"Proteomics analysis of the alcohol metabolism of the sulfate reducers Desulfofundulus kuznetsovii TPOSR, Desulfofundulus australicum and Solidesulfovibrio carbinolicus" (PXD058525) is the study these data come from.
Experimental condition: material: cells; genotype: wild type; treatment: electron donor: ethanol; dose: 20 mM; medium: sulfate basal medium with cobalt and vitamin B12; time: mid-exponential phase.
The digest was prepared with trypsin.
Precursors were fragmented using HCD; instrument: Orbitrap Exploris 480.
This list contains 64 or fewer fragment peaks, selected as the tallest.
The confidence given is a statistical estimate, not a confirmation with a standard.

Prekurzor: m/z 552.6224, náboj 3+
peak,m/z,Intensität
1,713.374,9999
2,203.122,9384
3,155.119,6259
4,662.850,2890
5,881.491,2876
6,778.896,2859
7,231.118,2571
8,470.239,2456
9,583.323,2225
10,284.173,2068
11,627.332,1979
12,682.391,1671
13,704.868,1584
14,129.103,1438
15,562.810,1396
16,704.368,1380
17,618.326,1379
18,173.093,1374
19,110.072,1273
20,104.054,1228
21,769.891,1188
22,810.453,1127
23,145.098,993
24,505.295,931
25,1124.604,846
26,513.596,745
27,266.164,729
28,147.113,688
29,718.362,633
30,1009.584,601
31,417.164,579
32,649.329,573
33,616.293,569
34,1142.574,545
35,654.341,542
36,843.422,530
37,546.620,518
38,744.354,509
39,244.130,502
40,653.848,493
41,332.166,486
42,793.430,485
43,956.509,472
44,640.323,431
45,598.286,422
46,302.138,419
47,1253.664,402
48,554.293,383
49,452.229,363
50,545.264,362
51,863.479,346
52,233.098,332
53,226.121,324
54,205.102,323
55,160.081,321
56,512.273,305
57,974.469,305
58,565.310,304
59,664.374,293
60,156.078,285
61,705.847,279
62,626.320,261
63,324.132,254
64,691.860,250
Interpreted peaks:
* 104.054 = imm. M
* 110.072 = imm. H
* 129.103 = y1-H2O
* 145.098 = int TA-CO
* 147.113 = y1
* 173.093 = int TA
* 203.122 = a2
* 205.102 = int MT-CO
* 231.118 = b2
* 233.098 = int MT
* 244.130 = int DK
* 266.164 = y2-H2O
* 284.173 = y2
* 302.138 = int TAE
* 324.132 = int GEH
* 332.166 = b3
* 417.164 = int TAED
* 452.229 = y4-H2O
* 470.239 = y4
* 505.295 = y9(2+)
* 546.620 = p-H2O(3+)
* 554.293 = y10-NH3(2+)
* 562.810 = y10(2+)
* 565.310 = y5-H2O
* 583.323 = y5
* 618.326 = y11-H2O(2+)
* 627.332 = y11(2+)
* 653.848 = y12-H2O(2+)
* 654.341 = y12-NH3(2+)
* 662.850 = y12(2+)
* 682.391 = y6
* 704.368 = y13-H2O(2+)
* 704.868 = y13-NH3(2+)
* 713.374 = y13(2+)
* 769.891 = y14-H2O(2+)
* 778.896 = y14(2+)
* 793.430 = y7-NH3
* 810.453 = y7
* 863.479 = y8-H2O
* 881.491 = y8
* 974.469 = b9
* 1009.584 = y9
* 1124.604 = y10
* 1253.664 = y11
What it could be: {"VMTAEDKAQVIGEHK": "99%"}
Precursor mass error: +6.3 ppm; Cleavages seen: 13 of 14; Source protein: Small ribosomal subunit protein uS15 (rpsO, A0A4P6HI97); Position in protein: 2-16; Measured neutral mass: 1654.845 Da; Residues whose order the peaks leave open: G12-E13